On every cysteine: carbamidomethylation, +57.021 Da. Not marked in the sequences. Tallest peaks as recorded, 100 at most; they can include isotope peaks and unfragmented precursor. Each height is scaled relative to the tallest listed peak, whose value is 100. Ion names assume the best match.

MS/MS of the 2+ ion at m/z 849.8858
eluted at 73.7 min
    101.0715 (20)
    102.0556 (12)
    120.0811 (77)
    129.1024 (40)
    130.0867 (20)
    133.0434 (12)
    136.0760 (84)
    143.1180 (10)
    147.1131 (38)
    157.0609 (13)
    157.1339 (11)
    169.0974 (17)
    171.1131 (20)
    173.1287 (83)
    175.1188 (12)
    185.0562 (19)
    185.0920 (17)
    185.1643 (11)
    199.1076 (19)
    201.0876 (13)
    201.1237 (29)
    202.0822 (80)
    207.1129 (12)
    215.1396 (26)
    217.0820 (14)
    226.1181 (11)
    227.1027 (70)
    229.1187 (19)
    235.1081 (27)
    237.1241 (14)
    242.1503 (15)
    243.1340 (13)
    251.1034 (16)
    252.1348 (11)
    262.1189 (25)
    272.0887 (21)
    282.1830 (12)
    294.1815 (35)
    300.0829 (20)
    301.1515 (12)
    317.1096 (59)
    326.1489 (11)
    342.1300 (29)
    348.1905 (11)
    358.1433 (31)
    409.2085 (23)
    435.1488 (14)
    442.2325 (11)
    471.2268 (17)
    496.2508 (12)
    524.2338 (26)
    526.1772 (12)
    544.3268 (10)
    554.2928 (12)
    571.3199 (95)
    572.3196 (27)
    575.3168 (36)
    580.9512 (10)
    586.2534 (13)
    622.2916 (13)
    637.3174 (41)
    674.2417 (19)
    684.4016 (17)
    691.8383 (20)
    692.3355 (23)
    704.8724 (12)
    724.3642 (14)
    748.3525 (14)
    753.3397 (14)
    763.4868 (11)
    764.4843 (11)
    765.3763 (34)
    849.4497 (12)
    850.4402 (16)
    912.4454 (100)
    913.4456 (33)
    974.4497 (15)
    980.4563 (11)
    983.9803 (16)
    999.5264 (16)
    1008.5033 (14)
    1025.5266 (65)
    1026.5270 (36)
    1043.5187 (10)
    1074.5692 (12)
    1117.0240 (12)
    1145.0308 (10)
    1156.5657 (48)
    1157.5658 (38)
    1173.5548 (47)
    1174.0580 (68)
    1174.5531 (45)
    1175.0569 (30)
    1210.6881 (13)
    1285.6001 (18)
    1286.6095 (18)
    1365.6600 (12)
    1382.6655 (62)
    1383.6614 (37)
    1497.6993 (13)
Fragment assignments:
y1 147.1131
y2 294.1815
y3 409.2085
y4 524.2338
y5 637.3174
y6 765.3763
y7 912.4454
y8 1025.5266
y9 1156.5657
y10 1285.6001
y11 1382.6655
y11 2+ 691.8383
y12 1497.6993
b2 202.0822
b3 317.1096
b6 674.2417
y1-H2O 129.1024
y1-NH3 130.0867
y6-NH3 748.3525
y8-NH3 1008.5033
b2-NH3 185.0562
b3-NH3 300.0829
b5-NH3 526.1772
internal-DPE 342.1300
internal-PEM 358.1433
internal-PEML 471.2268
Imm-Q 101.0715
Imm-E 102.0556
Imm-F 120.0811
y11 2+ isotope 692.3355
y7 isotope 913.4456
y8 isotope 1026.5270
y9 isotope 1157.5658
y10 isotope 1286.6095
y11 isotope 1383.6614
Matches:
- SNDPEMLFQLDDFK	0.99
Modifications: none | Monoisotopic mass: 1697.7607 Da | Precursor error: -2.1 ppm | Share of listed intensity explained: 47% | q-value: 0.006 | Precursor neutral mass: 1697.757 Da

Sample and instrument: Enzyme: trypsin. The experiment used Q Exactive HF as its mass spectrometer.